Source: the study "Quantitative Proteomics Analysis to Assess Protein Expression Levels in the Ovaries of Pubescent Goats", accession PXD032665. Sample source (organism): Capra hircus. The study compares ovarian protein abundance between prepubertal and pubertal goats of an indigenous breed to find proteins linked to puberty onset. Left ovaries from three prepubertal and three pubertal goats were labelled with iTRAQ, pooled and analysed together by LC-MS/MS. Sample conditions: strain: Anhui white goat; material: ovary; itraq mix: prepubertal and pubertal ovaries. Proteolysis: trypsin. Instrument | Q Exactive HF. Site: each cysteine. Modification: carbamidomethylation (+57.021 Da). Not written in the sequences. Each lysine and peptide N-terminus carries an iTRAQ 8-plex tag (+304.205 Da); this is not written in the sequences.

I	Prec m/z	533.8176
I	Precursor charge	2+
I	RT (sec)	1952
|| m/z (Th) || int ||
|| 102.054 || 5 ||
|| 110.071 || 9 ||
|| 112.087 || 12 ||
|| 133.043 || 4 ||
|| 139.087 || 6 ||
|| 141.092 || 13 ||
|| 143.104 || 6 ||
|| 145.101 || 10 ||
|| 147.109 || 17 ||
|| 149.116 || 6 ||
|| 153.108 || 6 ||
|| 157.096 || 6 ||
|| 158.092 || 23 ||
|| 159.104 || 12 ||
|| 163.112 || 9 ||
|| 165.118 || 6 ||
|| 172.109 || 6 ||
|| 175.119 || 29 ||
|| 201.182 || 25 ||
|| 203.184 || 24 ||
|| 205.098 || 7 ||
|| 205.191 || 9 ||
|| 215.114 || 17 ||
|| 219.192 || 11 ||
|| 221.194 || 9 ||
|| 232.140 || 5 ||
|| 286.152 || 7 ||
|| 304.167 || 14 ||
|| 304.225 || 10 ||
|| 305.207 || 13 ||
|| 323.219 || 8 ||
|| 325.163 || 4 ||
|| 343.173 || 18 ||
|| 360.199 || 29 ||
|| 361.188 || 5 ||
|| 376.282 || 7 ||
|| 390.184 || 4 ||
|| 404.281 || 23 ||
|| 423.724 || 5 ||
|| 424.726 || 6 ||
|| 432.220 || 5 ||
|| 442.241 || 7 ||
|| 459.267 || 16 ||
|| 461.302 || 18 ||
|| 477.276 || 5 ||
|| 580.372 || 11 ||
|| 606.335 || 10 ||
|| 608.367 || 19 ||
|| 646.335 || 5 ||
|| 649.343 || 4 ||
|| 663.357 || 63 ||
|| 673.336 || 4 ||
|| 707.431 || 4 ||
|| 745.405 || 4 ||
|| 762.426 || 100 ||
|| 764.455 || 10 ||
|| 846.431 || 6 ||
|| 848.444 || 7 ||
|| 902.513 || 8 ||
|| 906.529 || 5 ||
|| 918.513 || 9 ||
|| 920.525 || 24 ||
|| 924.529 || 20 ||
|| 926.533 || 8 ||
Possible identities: {"VGFVGAGR": "very strong, 99%"}
Monoisotopic mass: 1065.6238 Da; Error: -2.9 ppm; Bonds covered: 7 of 7; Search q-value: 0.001; Neutral mass: 1065.621 Da; Order taken from the database: none
Labelled peaks:
112.087 imm R-NH3
158.092 y(1)-NH3
175.119 y(1)
215.114 y(2)-NH3
232.140 y(2)
286.152 y(3)-NH3
304.167 internal GFV
343.173 y(4)-NH3
360.199 y(4)
361.188 internal GFVG
376.282 a(1)
404.281 b(1)
442.241 y(5)-NH3
459.267 y(5)
461.302 b(2)
580.372 a(3)
606.335 y(6)
608.367 b(3)
646.335 y(7)-NH3
663.357 y(7)
707.431 b(4)
764.455 b(5)